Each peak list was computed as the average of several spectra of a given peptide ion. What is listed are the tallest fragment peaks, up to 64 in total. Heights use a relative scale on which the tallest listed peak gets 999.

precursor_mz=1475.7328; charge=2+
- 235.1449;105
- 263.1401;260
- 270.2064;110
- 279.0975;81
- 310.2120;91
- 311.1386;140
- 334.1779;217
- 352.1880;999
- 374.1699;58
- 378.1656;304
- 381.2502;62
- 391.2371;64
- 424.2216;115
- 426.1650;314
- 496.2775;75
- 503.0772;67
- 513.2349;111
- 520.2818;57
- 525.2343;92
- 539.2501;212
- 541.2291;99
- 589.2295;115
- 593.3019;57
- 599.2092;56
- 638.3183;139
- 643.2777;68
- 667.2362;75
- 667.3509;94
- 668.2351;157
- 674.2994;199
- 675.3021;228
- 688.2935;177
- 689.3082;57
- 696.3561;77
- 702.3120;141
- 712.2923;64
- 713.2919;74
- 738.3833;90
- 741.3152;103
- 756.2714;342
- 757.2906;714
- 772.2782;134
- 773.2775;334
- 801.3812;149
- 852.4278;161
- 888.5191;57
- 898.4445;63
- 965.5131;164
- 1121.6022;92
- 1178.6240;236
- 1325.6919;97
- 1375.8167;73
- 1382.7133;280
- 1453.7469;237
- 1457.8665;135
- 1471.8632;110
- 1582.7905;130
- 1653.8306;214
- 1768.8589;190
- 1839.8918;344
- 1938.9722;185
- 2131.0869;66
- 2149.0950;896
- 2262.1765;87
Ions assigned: {"391.2371": "y3 +LMK", "520.2818": "y4 +E", "667.3509": "y5 +F", "738.3833": "y6 +A", "263.1401": "b2 +YV", "378.1656": "b3 +D", "541.2291": "b4 +Y", "688.2935": "b5 +F", "801.3812": "b6 +L", "898.4445": "b7 +P", "235.1449": "a2", "513.2349": "a4", "689.3082": "b5 iso1"}
Proposed peptides:
1. YVDYFLPIVADAEAGFGGVLN(+0.98)AFELMK (90%)
Modified residues: deamidation on N21
Chemical formula: C140H204N28O40S
Bond coverage: 10 of 26
Protein's organism: Escherichia coli
Order not shown by the fragments: Y1-V2, I8-N21, L25-K27

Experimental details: Source organism: Escherichia coli. Peptide fragmentation: HCD.